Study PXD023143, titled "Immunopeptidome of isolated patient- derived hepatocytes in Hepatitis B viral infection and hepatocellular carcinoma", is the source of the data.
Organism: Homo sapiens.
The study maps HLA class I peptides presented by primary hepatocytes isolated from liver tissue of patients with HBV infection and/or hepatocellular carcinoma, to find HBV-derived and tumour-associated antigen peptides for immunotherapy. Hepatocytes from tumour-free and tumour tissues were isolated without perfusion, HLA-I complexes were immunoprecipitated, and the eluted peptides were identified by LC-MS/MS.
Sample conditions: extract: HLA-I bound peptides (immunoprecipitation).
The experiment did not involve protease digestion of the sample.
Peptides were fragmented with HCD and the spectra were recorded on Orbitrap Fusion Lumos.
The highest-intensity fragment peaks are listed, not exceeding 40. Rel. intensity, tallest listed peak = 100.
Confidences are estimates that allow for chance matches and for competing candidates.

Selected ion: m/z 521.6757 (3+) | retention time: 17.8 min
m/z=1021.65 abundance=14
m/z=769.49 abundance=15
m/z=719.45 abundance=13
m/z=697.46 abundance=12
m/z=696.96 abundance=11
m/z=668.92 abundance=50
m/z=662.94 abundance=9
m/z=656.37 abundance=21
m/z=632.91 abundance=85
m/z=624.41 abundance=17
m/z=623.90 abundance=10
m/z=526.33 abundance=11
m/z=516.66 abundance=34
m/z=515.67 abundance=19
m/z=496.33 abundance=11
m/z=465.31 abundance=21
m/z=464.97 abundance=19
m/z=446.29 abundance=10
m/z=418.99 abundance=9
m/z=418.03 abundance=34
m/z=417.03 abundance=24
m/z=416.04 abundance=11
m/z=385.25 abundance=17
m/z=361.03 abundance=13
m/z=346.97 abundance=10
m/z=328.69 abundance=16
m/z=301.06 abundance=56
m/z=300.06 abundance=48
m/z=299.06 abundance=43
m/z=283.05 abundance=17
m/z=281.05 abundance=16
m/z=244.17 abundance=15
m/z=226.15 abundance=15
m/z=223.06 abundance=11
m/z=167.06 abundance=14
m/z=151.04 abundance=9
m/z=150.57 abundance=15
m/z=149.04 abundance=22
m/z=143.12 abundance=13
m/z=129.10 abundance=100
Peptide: AVKPKAAKPKTAKPK (confidence 0.90)
Formula: C72H131N21O17 | Theoretical neutral mass: 1562.0032 Da | Mass error: +1.3 ppm | Intensity explained: 43% | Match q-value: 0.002 | Neutral mass: 1562.005 Da | Stretches of unproven order: A1-V2, P4-K8, P9-K13, P14-K15
Peak annotations: y2 at 244.17, y7 at 769.49, y7^2 at 385.25, y12^2 at 632.91, y13^2 at 696.96, y13^3 at 464.97, y1-H2O at 129.10, y2-H2O at 226.15, y5-H2O at 526.33, y10-H2O at 1021.65, y12-H2O^2 at 623.90, a2 at 143.12, precursor-H2O^3 at 515.67, internal PKAAK at 496.33, y13^3 13C at 465.31, y13^2 13C at 697.46